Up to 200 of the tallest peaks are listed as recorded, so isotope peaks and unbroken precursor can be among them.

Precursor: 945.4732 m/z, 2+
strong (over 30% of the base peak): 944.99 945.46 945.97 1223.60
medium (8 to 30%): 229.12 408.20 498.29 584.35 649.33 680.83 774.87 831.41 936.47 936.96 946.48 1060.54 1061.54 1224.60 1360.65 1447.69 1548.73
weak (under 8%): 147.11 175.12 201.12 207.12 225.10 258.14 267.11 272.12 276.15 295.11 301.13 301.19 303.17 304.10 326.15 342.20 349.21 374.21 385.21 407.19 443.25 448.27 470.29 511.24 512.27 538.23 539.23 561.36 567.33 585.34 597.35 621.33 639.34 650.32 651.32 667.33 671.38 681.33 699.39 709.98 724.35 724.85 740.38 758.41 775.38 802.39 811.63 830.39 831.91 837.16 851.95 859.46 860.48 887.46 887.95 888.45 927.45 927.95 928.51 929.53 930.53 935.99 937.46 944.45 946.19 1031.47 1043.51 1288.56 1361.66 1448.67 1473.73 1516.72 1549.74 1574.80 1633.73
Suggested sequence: DLITSHYNSTSSPLAQR (prob. 0.99)
Formula: C80H128N24O29; Mass error: +2.1 ppm; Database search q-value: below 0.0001; Measured neutral mass: 1888.932 Da
Fragment annotation:
* 175.12 = y1
* 201.12 = a2
* 225.10 = internal-SH
* 229.12 = b2
* 272.12 = internal-SSP
* 301.13 = internal-HY
* 303.17 = y2
* 326.15 = internal-TSH
* 342.20 = b3
* 374.21 = y3
* 385.21 = internal-SSPL
* 443.25 = b4
* 512.27 = b5-H2O
* 584.35 = y5
* 639.34 = a6
* 649.33 = b6-H2O
* 667.33 = b6
* 671.38 = y6
* 680.83 = y12 2+
* 681.33 = y12 2+ isotope
* 724.35 = y13 2+
* 724.85 = y13 2+ isotope
* 758.41 = y7
* 774.87 = y14 2+
* 775.38 = y14 2+ isotope
* 830.39 = b7
* 831.41 = y15 2+
* 831.91 = y15 2+ isotope
* 859.46 = y8
* 887.95 = y16 2+
* 888.45 = y16 2+ isotope
* 936.96 = p-NH3 2+
* 937.46 = p-NH3 2+ isotope
* 945.46 = p 2+
* 945.97 = p 2+ isotope
* 1031.47 = b9
* 1043.51 = y10-NH3
* 1060.54 = y10
* 1061.54 = y10 isotope
* 1223.60 = y11
* 1224.60 = y11 isotope
* 1288.56 = b12-H2O
* 1360.65 = y12
* 1361.66 = y12 isotope
* 1447.69 = y13
* 1516.72 = b14
* 1548.73 = y14
* 1549.74 = y14 isotope

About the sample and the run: The sample is from Maribacter sp. MAR_2009_72. Sample details: strain: MAR_2009_72 (DSM 29384); material: cells; medium: HaHa_100V with 0.3 g/L casamino acids; treatment: galactose; dose: 2 g/L; time: harvest at OD600 0.25. Protein cleavage by trypsin. Fragmentation was carried out by HCD, with Q Exactive HF as the instrument.